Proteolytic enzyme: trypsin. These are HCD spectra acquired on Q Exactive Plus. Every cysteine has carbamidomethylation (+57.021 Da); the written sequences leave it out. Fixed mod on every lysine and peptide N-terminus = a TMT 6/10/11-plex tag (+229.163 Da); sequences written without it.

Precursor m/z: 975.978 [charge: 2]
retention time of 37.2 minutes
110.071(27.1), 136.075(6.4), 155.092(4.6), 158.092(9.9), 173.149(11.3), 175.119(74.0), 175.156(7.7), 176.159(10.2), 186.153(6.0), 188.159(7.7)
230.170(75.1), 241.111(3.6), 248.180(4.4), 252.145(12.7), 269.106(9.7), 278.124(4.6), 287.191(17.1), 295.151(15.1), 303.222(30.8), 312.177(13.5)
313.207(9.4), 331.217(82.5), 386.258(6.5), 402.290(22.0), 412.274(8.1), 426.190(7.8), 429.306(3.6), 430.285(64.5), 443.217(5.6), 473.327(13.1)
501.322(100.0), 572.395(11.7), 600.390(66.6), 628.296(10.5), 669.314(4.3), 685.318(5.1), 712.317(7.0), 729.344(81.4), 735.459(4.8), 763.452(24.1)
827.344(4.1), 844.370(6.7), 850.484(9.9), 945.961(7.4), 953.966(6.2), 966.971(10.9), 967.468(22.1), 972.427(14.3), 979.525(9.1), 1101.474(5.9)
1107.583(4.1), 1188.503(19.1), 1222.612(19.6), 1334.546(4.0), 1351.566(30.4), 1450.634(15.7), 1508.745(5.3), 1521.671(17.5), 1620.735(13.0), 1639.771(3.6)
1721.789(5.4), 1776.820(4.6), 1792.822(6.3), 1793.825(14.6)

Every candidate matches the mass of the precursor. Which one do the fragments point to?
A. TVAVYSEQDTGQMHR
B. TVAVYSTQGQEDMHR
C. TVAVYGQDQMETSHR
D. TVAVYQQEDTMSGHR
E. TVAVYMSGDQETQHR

Answer: A
The number of matched b and y ions is 24 for A, 18 for B, 14 for C, 14 for D and 14 for E.

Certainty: confident
Fragment matches: 110.071 [immonium H]; 136.075 [immonium Y]; 158.092 [y1-NH3+]; 175.119 [y1+]; 230.170 [intact tag]; 241.111 [int. MH-CO]; 269.106 [int. MH]; 295.151 [y2-NH3+]; 303.222 [a1+]; 312.177 [y2+]; 331.217 [b1+]; 402.290 [a2+]; 412.274 [b2-H2O+]; 426.190 [y3-NH3+]; 430.285 [b2+]; 443.217 [y3+]; 473.327 [a3+]; 501.322 [b3+]; 572.395 [a4+]; 600.390 [b4+]; 628.296 [y5+]; 712.317 [y6-NH3+]; 729.344 [y6+]; 735.459 [a5+]; 763.452 [b5+]; 827.344 [y7-NH3+]; 844.370 [y7+]; 850.484 [b6+]; 966.971 [p-H2O++]; 967.468 [p-NH3++]; 972.427 [y8+]; 979.525 [b7+]; 1101.474 [y9+]; 1107.583 [b8+]; 1188.503 [y10+]; 1222.612 [b9+]; 1334.546 [y11-NH3+]; 1351.566 [y11+]; 1450.634 [y12+]; 1508.745 [b12+]; 1521.671 [y13+]; 1620.735 [y14+]; 1639.771 [b13+]